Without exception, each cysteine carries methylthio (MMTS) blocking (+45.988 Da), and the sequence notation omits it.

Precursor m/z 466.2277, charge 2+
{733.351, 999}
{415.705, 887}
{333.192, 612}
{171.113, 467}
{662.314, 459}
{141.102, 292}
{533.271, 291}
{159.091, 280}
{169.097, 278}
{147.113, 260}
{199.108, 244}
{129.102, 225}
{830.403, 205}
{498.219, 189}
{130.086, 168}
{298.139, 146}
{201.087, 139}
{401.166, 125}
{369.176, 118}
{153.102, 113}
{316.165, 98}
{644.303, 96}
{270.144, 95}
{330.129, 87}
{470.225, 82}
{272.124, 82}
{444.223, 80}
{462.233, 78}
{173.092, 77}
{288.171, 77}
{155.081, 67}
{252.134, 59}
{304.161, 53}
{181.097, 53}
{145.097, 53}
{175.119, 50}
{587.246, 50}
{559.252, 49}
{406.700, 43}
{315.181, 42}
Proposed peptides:
1) TPAEAEWK (99%)
PTMs: none | Elemental formula: C42H62N10O14 | Calculated mass: 930.4447 Da | Share of listed intensity explained: 93% | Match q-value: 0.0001 | Order taken from the database: none
Peak annotations: 147.113 y(1), 333.192 y(2), 462.233 y(3), 533.271 y(4), 662.314 y(5), 733.351 y(6), 830.403 y(7), 415.705 y(7) 2+, 199.108 b(2), 270.144 b(3), 470.225 b(5), 129.102 y(1)-H2O, 130.086 y(1)-NH3, 315.181 y(2)-H2O, 316.165 y(2)-NH3, 444.223 y(3)-H2O, 644.303 y(5)-H2O, 406.700 y(7)-H2O 2+, 181.097 b(2)-H2O, 252.134 b(3)-H2O, 171.113 a(2), 141.102 int(PA-CO), 169.097 int(PA), 173.092 int(AE-CO), 201.087 int(AE), 272.124 int(AEA), 298.139 int(PAE), 330.129 int(EAE), 369.176 int(PAEA), 401.166 int(AEAE), 498.219 int(PAEAE), 159.091 imm(W)

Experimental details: The origin of the sample is Marchantia polymorpha. Peptides were generated by digestion with trypsin. Fragmentation was carried out by HCD, with Orbitrap Exploris 480 as the instrument.